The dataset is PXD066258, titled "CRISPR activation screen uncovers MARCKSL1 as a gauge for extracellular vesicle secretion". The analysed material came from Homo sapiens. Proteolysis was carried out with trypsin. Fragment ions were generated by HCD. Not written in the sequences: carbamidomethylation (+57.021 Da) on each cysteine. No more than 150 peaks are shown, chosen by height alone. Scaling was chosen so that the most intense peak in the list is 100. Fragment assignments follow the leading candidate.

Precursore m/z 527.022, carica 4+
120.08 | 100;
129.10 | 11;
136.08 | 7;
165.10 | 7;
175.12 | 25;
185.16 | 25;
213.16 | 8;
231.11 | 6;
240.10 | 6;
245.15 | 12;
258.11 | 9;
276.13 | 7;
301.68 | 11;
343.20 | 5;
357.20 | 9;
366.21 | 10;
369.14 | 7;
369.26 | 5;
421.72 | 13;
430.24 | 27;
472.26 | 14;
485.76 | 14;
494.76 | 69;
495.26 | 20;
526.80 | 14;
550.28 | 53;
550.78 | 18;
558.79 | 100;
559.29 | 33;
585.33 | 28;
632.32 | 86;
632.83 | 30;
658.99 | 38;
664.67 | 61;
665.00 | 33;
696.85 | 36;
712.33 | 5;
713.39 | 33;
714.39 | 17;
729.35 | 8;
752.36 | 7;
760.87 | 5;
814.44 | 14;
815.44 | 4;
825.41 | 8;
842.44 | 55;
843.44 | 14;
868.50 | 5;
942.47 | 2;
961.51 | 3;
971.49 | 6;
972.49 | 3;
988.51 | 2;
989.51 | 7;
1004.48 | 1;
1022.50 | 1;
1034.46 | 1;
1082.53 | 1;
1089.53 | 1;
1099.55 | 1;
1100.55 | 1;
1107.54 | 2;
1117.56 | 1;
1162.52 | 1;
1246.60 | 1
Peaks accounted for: 175.12 y1, 245.15 y4²⁺, 366.21 y6²⁺, 430.24 y7²⁺, 988.51 y8, 494.76 y8²⁺, 558.79 y9²⁺, 632.32 y10²⁺, 696.85 y11²⁺, 760.87 y12²⁺, 664.67 y16³⁺, 213.16 b2, 369.26 b3, 585.33 b5, 713.39 b6, 357.20 b6²⁺, 842.44 b7, 421.72 b7²⁺, 989.51 b8, 1117.56 b9, 1246.60 b10, 472.26 y4-NH3, 485.76 y8-H2O²⁺, 752.36 y12-NH3²⁺, 971.49 b8-H2O, 1099.55 b9-H2O, 550.28 b9-H2O²⁺, 185.16 a2, 814.44 a7, 961.51 a8, 240.10 int. EQ-H2O, 258.11 int. EQ, 276.13 int. FQ, 120.08 Imm-F, 495.26 y8²⁺ M+1, 550.78 b9-H2O²⁺ M+1, 559.29 y9²⁺ M+1, 632.83 y10²⁺ M+1, 665.00 y16³⁺ M+1, 714.39 b6 M+1, 815.44 a7 M+1, 843.44 b7 M+1, 972.49 b8-H2O M+1, 1100.55 b9-H2O M+1
Proposed peptide: IVRSEQEFQEQLESARR
Estimated probability: 99%
PTMs: none; Bonds covered: 12 of 16; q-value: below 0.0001; Protein match: Methylcrotonoyl-CoA carboxylase subunit alpha, mitochondrial (MCCC1, Q96RQ3); Precursor neutral mass: 2104.059 Da; Order not shown by the fragments: S4-E5, L12-E13, S14-R16